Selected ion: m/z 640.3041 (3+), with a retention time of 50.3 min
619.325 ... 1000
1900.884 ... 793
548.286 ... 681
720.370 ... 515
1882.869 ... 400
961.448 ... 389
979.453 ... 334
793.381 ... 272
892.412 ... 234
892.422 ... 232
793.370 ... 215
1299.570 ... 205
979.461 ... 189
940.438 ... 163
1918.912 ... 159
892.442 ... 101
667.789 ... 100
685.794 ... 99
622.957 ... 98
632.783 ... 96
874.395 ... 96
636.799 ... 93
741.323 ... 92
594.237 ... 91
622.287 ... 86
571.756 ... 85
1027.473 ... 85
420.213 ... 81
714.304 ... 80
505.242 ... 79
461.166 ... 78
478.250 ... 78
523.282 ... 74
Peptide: AKSYVEDFSN(+0.98)GTAGALC(+57.02)K
Confidence in the match: 90%
Could also be: none
Mass error: +6.6 ppm; Bonds covered: 8 of 17; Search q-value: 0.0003; Protein: Capsid and scaffold protein (A0A6M4B771); Neutral mass: 1917.890 Da; Residues whose order the peaks leave open: A1-V5, E6-D7, G14-K18
Assigned peaks:
b9-H2O²⁺ 505.242
y5 548.286
b10²⁺ 571.756
y6 619.325
y13²⁺ 685.794
y7 720.370
b15-H2O²⁺ 741.323
b7 793.370
y9-H2O 874.395
y9 892.422
b8 940.438
y10-H2O 961.448
y10 979.453
b9 1027.473

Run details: Proteins were subjected to digestion with trypsin. Instrument | timsTOF HT.